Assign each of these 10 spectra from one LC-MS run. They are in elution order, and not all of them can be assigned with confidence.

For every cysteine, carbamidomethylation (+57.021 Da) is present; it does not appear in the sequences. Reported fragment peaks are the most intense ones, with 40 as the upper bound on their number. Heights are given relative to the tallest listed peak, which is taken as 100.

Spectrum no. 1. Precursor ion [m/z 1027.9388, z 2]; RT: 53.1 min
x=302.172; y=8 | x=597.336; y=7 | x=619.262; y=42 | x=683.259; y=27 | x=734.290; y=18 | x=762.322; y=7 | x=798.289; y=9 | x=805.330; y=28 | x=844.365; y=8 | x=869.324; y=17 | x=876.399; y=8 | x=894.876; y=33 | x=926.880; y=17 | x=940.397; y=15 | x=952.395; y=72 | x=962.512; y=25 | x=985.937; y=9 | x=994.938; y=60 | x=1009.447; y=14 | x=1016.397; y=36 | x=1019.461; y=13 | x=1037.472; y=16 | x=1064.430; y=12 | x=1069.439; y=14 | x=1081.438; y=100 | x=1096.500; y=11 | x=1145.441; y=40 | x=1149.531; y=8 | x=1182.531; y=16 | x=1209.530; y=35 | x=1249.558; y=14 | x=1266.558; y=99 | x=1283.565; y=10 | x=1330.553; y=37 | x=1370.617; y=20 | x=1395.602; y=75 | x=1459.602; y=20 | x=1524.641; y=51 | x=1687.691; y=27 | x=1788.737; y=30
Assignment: TVTYEEGKEFADSCNM[Oxidation]R picked at isotope +2 (99%)
Annotated peaks: 683.259 = y5 | 798.289 = y6 | 869.324 = y7 | 1016.397 = y8 | 1145.441 = y9 | 1330.553 = y11 | 1459.602 = y12 | 926.880 = y15²⁺ | 302.172 = b3 | 1037.472 = b9 | 1370.617 = b12 | 619.262 = y5-CH4SO | 734.290 = y6-CH4SO | 805.330 = y7-CH4SO | 952.395 = y8-CH4SO | 1081.438 = y9-CH4SO | 1209.530 = y10-CH4SO | 1266.558 = y11-CH4SO | 1395.602 = y12-CH4SO | 1524.641 = y13-CH4SO | 894.876 = y15-CH4SO²⁺ | 1019.461 = b9-H2O | 994.938 = precursor-CH4SO²⁺

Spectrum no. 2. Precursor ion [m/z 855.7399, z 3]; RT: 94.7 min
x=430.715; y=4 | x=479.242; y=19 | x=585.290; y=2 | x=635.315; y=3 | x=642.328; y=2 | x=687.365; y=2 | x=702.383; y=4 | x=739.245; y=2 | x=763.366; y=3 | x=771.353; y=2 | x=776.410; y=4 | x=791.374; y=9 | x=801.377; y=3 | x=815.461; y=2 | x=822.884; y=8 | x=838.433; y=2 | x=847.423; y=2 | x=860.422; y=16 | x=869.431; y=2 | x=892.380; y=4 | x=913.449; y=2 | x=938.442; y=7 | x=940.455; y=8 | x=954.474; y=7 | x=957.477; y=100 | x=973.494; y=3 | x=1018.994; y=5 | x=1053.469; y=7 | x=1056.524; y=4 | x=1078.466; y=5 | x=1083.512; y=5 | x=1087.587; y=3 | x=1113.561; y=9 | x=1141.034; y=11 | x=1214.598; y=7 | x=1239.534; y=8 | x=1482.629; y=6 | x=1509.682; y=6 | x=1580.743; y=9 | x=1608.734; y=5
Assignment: GNIDEEGITEVATTGVPPQTQSSGR plus a sodium ion in place of a proton (+21.982 Da), site not determined (90%)
Annotated peaks: 635.315 = y6 | 763.366 = y7 | 860.422 = y8 | 430.715 = y8²⁺ | 957.477 = y9 | 479.242 = y9²⁺ | 1056.524 = y10 | 1113.561 = y11 | 1214.598 = y12 | 869.431 = y17²⁺ | 954.474 = y19²⁺ | 1018.994 = y20²⁺ | 1083.512 = y21²⁺ | 1141.034 = y22²⁺ | 1509.682 = b15 | 1608.734 = b16 | 940.455 = y9-NH3 | 1580.743 = a16

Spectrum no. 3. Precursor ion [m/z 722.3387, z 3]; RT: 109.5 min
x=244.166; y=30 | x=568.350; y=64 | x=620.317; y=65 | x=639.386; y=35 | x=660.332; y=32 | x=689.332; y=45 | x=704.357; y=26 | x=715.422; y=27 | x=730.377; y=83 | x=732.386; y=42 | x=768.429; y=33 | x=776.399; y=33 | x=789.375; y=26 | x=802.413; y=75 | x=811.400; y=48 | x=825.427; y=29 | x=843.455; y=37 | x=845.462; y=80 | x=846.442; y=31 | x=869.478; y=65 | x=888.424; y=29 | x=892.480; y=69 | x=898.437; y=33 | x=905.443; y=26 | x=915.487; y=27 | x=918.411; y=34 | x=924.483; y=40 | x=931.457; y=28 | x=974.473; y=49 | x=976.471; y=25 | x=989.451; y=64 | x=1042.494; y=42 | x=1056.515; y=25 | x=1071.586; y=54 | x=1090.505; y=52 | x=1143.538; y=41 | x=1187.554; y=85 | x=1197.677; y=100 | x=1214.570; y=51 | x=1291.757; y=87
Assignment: FSGQ[Deamidated]EMPVVPTAEEAADQAGK picked at isotope +2 (75%); FSGQEMPVVPTAEEAADQAGK picked at isotope +3 (15%)
Deamidation and a 13C precursor both add about 1 Da.
Annotated peaks for the first candidate: 660.332 = y7 | 789.375 = y8 | 918.411 = y9 | 989.451 = y10 | 1090.505 = y11 | 1187.554 = y12

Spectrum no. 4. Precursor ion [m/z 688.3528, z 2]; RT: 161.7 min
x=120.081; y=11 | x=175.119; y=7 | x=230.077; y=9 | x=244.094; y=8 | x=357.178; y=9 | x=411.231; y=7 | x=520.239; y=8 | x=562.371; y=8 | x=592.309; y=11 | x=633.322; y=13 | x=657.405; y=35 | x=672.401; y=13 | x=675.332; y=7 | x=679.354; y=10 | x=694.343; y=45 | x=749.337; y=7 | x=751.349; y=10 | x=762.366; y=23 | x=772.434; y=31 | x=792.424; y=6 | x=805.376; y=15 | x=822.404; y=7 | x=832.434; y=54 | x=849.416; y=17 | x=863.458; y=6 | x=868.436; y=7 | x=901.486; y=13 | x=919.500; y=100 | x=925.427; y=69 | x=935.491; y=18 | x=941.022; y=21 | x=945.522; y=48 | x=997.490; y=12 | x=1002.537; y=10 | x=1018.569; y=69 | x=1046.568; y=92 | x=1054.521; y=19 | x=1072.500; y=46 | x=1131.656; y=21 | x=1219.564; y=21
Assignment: DNVTLCAEALLR picked at isotope +1 (50%); DN[Deamidated]VTLCAEALLR (40%)
Deamidation and a 13C precursor both add about 1 Da.
Annotated peaks for the first candidate: 175.119 = y1 | 672.401 = y6 | 832.434 = y7 | 945.522 = y8 | 1046.568 = y9 | 230.077 = b2

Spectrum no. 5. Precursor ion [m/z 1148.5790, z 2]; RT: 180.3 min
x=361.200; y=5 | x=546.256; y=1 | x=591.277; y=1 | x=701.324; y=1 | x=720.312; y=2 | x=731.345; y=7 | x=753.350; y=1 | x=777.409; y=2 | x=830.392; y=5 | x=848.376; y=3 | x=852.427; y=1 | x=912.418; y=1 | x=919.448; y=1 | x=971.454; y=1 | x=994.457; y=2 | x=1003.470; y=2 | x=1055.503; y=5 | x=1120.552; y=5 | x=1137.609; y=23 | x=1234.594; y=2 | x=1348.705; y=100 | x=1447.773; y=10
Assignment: YAENLEQVPNPPLVGPTDWR picked at isotope +1 (90%)
Annotated peaks: 361.200 = y2 | 731.345 = y6 | 1137.609 = y10 | 1348.705 = y12 | 1447.773 = y13 | 591.277 = b5 | 720.312 = b6 | 848.376 = b7

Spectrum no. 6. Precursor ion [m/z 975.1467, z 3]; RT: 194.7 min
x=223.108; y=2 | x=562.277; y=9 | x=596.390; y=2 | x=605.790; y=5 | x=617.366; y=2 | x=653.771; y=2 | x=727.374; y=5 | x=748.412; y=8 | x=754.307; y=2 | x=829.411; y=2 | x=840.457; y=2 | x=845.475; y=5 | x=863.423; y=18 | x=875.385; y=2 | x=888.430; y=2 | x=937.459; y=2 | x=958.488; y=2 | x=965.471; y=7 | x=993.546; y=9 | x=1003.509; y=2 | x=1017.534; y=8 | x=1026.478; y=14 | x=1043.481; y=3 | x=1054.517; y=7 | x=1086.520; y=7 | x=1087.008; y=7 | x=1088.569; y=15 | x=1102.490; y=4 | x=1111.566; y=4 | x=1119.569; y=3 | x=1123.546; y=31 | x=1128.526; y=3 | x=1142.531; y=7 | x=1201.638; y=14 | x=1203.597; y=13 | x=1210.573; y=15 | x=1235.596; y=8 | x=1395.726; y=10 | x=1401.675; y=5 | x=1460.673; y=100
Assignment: GAN[Deamidated]PLGGALGNAM[Oxidation]GAGMAGHLAGDTLLGAGASR (60%); GANPLGGALGNAM[Oxidation]GAGMAGHLAGDTLLGAGASR picked at isotope +1 (15%); GANPLGGALGNAMGAGM[Oxidation]AGHLAGDTLLGAGASR picked at isotope +1 (10%)
Annotated peaks for the first candidate: 845.475 = y9 | 1017.534 = y11 | 1088.569 = y12 | 1201.638 = y13 | 1395.726 = y15 | 863.423 = y19²⁺ | 965.471 = y21²⁺ | 1086.520 = y24²⁺ | 1235.596 = y28²⁺ | 1203.597 = b27²⁺ | 1054.517 = y24-CH4SO²⁺

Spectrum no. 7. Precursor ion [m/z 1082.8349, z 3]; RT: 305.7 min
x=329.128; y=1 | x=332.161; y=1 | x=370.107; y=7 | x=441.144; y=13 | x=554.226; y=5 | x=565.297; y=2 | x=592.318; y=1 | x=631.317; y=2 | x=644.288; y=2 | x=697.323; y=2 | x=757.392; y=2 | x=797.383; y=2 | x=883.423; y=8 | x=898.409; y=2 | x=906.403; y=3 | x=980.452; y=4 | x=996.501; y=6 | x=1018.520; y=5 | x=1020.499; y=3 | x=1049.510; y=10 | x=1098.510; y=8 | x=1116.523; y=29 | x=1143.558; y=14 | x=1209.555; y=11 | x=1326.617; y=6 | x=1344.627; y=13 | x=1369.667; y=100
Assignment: EAFQDPAHTTFVCVCIPEFLSVYETER picked at isotope +1 (60%)
Annotated peaks: 697.323 = y5 | 883.423 = y7 | 996.501 = y8 | 1143.558 = y9 | 1369.667 = y11 | 1344.627 = b12 | 1116.523 = y18-NH3²⁺ | 1326.617 = b12-H2O

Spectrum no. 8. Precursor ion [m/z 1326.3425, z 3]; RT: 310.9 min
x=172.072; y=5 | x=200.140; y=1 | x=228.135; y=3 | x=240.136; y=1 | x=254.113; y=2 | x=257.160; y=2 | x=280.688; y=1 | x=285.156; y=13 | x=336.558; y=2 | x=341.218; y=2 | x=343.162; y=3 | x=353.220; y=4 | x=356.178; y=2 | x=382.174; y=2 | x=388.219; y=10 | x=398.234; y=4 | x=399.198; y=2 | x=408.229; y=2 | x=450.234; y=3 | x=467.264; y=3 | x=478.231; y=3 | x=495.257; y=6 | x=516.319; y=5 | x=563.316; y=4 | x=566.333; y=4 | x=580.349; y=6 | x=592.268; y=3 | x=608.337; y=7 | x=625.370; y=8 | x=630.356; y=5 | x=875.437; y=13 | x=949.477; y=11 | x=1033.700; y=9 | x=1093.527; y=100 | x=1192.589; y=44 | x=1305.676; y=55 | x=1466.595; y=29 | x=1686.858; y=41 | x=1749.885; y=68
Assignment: GNLINIVDGGLLFQATDQATGEPM[Oxidation]TVLVGSTW[Dioxidation]NKPSGK (35%)
Annotated peaks: 388.219 = y4 | 516.319 = y5 | 630.356 = y6 | 949.477 = y8 | 1093.527 = y10 | 1192.589 = y11 | 1305.676 = y12 | 1749.885 = y16 | 875.437 = y16²⁺ | 172.072 = b2 | 285.156 = b3 | 398.234 = b4 | 625.370 = b6 | 495.257 = b5-NH3 | 608.337 = b6-NH3 | 257.160 = a3 | 200.140 = internal-NL-CO | 228.135 = internal-NL | 341.218 = internal-NLI | 343.162 = internal-DGGL

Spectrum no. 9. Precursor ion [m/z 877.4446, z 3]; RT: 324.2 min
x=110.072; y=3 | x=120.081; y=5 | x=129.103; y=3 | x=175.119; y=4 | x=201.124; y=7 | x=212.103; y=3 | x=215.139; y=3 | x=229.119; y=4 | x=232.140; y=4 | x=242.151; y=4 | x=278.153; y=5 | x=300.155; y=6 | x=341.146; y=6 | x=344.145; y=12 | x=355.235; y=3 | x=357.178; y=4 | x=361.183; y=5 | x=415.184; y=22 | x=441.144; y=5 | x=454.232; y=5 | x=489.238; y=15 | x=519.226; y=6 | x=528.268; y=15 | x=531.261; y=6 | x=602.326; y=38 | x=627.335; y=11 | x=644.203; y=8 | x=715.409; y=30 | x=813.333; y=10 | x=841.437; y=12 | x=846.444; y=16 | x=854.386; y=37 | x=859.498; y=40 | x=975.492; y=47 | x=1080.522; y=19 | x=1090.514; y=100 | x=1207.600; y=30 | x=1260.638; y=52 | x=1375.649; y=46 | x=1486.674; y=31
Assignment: DLDALVAALDKQDGIDEMLLQEGR picked at isotope +2 (75%); DLDALVAALDKQ[Deamidated]DGIDEMLLQEGR picked at isotope +1 (20%)
Deamidation and a 13C precursor both add about 1 Da.
Annotated peaks for the first candidate: 175.119 = y1 | 232.140 = y2 | 361.183 = y3 | 489.238 = y4 | 602.326 = y5 | 715.409 = y6 | 846.444 = y7 | 975.492 = y8 | 1090.514 = y9 | 1260.638 = y11 | 1375.649 = y12 | 229.119 = b2 | 344.145 = b3 | 415.184 = b4 | 528.268 = b5 | 627.335 = b6 | 1486.674 = y13-NH3 | 201.124 = a2 | 242.151 = internal-LQ | 300.155 = internal-LDA | 355.235 = internal-LLQ

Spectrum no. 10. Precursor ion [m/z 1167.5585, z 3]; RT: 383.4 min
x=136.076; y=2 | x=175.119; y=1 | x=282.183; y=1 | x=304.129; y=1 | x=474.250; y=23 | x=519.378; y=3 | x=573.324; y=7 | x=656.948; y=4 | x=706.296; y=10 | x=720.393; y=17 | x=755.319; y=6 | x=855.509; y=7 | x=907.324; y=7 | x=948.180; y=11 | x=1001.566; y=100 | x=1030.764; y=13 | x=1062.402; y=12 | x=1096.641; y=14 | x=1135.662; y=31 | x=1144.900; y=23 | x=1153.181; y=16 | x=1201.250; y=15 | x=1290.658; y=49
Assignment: YGEPCVEFEEVAVTYASYLSSDPALFVPAMR picked at isotope +3 (60%)
Annotated peaks: 175.119 = y1 | 474.250 = y4 | 573.324 = y5 | 720.393 = y6 | 1001.566 = y9 | 1290.658 = y12 | 706.296 = b6 | 282.183 = internal-PAL | 136.076 = imm Y

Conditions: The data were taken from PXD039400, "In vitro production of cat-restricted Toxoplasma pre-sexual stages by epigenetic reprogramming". Organisms in this study: Homo sapiens and Toxoplasma gondii RH. Sample conditions: strain: RH AP2XII-1 mAID / AP2XI-2 mAID; material: infected human foreskin fibroblast cells; genotype: AP2XII-1 and AP2XI-2 conditional double knockdown (auxin-inducible degron); treatment: indole-3-acetic acid (AP2 depletion); time: 48 h; medium: DMEM with 10% fetal bovine serum. Digestion was done with trypsin. Spectra from Q Exactive HF.